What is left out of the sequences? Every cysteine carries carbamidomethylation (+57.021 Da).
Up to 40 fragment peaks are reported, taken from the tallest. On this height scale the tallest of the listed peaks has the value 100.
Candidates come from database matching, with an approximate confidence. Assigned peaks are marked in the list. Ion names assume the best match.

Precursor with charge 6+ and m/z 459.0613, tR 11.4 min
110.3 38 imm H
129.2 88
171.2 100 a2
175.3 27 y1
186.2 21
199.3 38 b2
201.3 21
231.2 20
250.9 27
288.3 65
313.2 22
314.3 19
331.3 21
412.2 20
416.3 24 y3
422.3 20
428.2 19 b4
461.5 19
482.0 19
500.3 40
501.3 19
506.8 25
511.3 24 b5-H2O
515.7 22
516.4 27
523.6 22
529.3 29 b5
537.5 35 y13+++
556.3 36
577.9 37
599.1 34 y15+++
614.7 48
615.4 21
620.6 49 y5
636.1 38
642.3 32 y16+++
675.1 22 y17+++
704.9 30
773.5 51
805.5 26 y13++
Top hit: VVDNTVVVEGKHEEREDGHGM[+15.9949]IQR
Estimated confidence: high, 90%
Runners-up: none
Modifications: oxidation on M21
Elemental formula: C113H185N37O41S
Intensity explained: 38%
Backbone bonds with an ion: 10 of 23
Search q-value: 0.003
Protein match: Heat shock protein 27 (Hsp27, P02518)
Location: 108-131
Order taken from the database: D3-N4, G10-K11, H12-H19, G20-M21, I22-Q23

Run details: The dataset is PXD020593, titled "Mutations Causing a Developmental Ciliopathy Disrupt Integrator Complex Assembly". The study's record names Drosophila melanogaster and Homo sapiens. Sample details: strain: S2. The protease here was trypsin. Run on Orbitrap Fusion. Fragments were measured at unit resolution, so match them within 0.5 m/z.